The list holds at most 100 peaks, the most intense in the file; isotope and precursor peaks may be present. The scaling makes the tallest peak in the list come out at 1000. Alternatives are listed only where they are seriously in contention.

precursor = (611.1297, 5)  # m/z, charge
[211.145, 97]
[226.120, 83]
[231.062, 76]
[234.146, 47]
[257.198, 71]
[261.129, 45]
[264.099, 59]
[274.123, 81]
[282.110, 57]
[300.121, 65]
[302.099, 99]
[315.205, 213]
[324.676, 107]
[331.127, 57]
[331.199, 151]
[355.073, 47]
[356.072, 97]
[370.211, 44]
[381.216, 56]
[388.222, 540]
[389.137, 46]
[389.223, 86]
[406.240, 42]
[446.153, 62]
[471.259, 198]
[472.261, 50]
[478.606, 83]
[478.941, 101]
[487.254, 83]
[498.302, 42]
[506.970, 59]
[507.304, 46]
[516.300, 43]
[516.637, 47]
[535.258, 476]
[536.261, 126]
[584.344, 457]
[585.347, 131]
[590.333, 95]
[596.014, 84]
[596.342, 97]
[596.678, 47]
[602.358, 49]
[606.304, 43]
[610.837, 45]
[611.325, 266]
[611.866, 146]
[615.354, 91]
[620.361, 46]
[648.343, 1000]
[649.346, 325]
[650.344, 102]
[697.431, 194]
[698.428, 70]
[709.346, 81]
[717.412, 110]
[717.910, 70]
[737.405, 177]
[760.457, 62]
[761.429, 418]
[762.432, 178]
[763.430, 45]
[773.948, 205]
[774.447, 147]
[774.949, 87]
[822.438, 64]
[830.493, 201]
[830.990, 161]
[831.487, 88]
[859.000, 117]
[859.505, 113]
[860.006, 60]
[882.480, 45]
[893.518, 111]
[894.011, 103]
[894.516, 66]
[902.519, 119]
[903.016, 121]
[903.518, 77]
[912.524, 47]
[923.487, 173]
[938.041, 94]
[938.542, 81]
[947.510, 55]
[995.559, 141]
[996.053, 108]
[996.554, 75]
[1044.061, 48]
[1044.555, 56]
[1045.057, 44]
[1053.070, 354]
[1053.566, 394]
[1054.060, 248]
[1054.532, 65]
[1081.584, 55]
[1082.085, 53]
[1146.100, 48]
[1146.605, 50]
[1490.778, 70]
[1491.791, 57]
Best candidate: DDKKKPVALLMHGLLGSADDWLLM(+15.99)GPSK
Assignment confidence: 99%
PTMs: oxidation on M24
Chemical formula: C136H223N35O40S2
Calculated mass: 3050.5933 Da
Explained intensity: 77%
Protein: Egg-specific protein (693022, Q17219)
Taxon: Bombyx mori
Measured neutral mass: 3050.612 Da
Peak annotations: 231.062: b2, 234.146: y2, 257.198: internal-KK, 261.129: internal-LM(+15.99), 302.099: internal-ADD, 324.676: y6^2, 331.127: internal-GSAD, 331.199: y3, 370.211: y4-H2O, 381.216: y7^2, 388.222: y4, 389.223: y4 iso1, 406.240: b7^2, 471.259: y5-CH4SO, 472.261: y5-CH4SO iso1, 478.606: b13^3, 478.941: b13^3 iso1, 487.254: b4, 498.302: b9^2, 516.300: b14^3, 516.637: b14^3 iso1, 535.258: y5, 536.261: y5 iso1, 584.344: y6-CH4SO, 585.347: y6-CH4SO iso1, 615.354: b5, 620.361: b11^2, 648.343: y6, 649.346: y6 iso1, 650.344: y6 iso2, 697.431: y7-CH4SO, 698.428: y7-CH4SO iso1, 717.412: b13^2, 717.910: b13^2 iso1, 761.429: y7, 762.432: y7 iso1, 763.430: y7 iso2, 773.948: b14^2, 774.447: b14^2 iso1, 774.949: b14^2 iso2, 830.493: b15^2, 830.990: b15^2 iso1, 831.487: b15^2 iso2, 859.000: b16^2, 859.505: b16^2 iso1, 860.006: b16^2 iso2, 893.518: b17-H2O^2, 894.011: b17-H2O^2 iso1, 894.516: b17-H2O^2 iso2, 902.519: b17^2, 903.016: b17^2 iso1, 903.518: b17^2 iso2, 938.041: b18^2, 938.542: b18^2 iso1, 947.510: y8, 995.559: b19^2, 996.053: b19^2 iso1, 996.554: b19^2 iso2, 1044.061: b20-H2O^2, 1044.555: b20-H2O^2 iso1, 1045.057: b20-H2O^2 iso2, 1053.070: b20^2, 1053.566: b20^2 iso1, 1054.060: b20^2 iso2, 1146.100: b21^2, 1146.605: b21^2 iso1

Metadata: This sample is of Bombyx mori origin. Experimental condition: material: whole animal; time: egg, freshly laid (white); stage: egg. The peptides result from digestion with trypsin. Acquired on Orbitrap Exploris 480 with HCD.